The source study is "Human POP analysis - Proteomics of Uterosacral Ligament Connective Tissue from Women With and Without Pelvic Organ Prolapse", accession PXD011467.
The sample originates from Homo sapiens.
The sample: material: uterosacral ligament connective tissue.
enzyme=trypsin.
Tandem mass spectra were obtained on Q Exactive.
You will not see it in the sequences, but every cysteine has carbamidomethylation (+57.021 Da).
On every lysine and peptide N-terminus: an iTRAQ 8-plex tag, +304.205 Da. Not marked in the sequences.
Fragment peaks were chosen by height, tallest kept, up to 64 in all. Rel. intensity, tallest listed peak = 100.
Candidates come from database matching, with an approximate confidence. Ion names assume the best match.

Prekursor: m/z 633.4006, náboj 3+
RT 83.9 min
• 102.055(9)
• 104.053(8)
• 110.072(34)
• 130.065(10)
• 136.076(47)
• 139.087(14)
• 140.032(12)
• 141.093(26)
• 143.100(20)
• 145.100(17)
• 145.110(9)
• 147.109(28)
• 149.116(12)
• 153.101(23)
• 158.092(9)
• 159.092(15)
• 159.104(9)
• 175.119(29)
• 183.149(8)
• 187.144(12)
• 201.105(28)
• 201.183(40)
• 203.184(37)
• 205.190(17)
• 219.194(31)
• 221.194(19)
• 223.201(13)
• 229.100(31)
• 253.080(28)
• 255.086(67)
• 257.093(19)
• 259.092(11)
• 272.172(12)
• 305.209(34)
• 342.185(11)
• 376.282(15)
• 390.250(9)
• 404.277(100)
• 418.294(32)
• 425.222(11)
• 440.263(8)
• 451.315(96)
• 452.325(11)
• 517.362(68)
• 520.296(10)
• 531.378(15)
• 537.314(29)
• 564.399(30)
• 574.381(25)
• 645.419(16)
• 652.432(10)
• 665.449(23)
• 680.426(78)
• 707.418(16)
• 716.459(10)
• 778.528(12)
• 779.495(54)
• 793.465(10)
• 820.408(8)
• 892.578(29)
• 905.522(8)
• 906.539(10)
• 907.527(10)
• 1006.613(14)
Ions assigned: M immonium (104.053) | Y immonium (136.076) | tag ion (305.209) | LPM internal (342.185) | a1 (376.282) | b1 (404.277) | y1 (451.315) | b2 (517.362) | y2 (564.399) | a3 (652.432) | y3 (665.449) | b3 (680.426) | y4 (778.528) | b4 (779.495) | b5 (892.578) | y6 (1006.613)
Candidate sequences: {"VIYVLPMLTIK": "99%"}
PTMs: only the fixed ones
Molecular formula: C77[13C]14H156N18[15N]2O20S
Calculated monoisotopic mass: 1897.1936 Da
Bond coverage: 9 of 10
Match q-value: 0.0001
From protein: Leucine--tRNA ligase, cytoplasmic (LARS1, Q9P2J5)
Location: 371-381
Taxon: Homo sapiens
Observed mass: 1897.180 Da
Order not shown by the fragments: P6-M7